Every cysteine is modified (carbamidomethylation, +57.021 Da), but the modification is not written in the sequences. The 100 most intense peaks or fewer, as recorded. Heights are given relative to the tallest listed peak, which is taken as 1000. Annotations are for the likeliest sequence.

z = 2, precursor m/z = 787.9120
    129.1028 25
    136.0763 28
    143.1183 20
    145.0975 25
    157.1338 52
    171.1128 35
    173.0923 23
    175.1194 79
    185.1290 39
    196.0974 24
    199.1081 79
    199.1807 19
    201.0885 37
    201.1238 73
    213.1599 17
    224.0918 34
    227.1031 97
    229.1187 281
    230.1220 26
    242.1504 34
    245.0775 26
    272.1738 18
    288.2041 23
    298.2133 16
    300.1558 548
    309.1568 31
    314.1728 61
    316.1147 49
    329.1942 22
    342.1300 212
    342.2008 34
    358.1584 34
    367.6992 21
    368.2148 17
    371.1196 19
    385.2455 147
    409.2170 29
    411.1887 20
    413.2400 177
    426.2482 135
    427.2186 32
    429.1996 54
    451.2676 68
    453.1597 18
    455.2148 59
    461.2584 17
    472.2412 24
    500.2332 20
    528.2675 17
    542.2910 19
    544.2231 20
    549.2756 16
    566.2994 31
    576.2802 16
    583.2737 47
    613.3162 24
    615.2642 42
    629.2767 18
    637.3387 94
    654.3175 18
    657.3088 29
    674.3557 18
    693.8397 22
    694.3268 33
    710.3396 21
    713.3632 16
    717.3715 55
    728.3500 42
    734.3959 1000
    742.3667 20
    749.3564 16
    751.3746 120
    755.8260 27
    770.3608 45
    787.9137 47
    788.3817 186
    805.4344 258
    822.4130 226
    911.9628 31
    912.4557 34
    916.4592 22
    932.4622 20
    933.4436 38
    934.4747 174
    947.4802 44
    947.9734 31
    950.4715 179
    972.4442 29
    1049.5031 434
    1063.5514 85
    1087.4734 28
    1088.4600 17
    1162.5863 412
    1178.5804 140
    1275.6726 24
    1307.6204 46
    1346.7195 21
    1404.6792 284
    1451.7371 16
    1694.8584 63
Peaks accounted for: 157.1338 [int(AI-CO)], 173.0923 [int(EA-CO)], 175.1194 [y1], 185.1290 [int(AI)], 201.0885 [int(EA)], 201.1238 [a2], 229.1187 [b2], 230.1220 [b2 iso1], 245.0775 [int(DE)], 272.1738 [y2], 298.2133 [int(AII)], 300.1558 [b3], 309.1568 [int(PPN)], 314.1728 [int(EAI)], 316.1147 [int(DEA)], 329.1942 [y3], 342.2008 [int(IID)], 367.6992 [y7(2+)], 385.2455 [a4], 409.2170 [y4-NH3], 413.2400 [b4], 426.2482 [y4], 429.1996 [int(IDEA)], 637.3387 [y6], 717.3715 [y7-NH3], 734.3959 [y7], 787.9137 [prec(2+)], 805.4344 [y8], 916.4592 [y9-H2O], 934.4747 [y9], 1049.5031 [y10], 1162.5863 [y11], 1275.6726 [y12], 1346.7195 [y13]
Leading candidate: VEAIIDEAPPNPGPR
How sure: 99%
Also possible: n/a
Modified residues: none | Elemental formula: C69H111N19O23 | Monoisotopic mass: 1573.8100 Da | Precursor mass error: -0.4 ppm | Matched intensity: 59% | Backbone bonds with an ion: 12 of 14 | Organism: Sordaria macrospora | Precursor neutral mass: 1573.809 Da | Order not fixed by the main ion series: V1-E2, P10-N11

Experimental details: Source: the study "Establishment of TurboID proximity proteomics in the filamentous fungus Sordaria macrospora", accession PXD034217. The analysed material came from Sordaria macrospora. Sample conditions: material: mycelium; medium: Sordaria Westergaard's medium with 50 nM biotin and 40 mg/L arginine; time: 4 days growth; treatment: biotin boost 10 µM, 30 min; extract: biotin affinity purification (Strep-Tactin). Proteins were digested with trypsin. What were the spectra measured on? Q Exactive HF. Note that fragments of known charge are reported as if singly charged.